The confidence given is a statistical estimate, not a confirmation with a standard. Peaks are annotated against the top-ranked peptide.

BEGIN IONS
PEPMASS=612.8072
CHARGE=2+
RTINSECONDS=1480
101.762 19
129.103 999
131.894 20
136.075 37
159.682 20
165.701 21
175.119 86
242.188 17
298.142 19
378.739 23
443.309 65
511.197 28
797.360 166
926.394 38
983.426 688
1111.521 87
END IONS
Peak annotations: 136.075 (imm. Y) | 175.119 (y1) | 242.188 (b2) | 797.360 (y6) | 983.426 (y8) | 1111.521 (y9)
Peptide: IKGEAEC(+57.02)VYR 0.99
Calculated mass: 1223.5969 Da
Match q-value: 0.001
Source protein: BIG2 domain-containing protein (HMPREF9195_01118, A0AA87TEW6)
Position in protein: 512-521
Neutral mass: 1223.600 Da

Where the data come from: Experimental condition: material: cell pellet. Protein digestion was performed with trypsin. Instrument for these spectra: Q Exactive.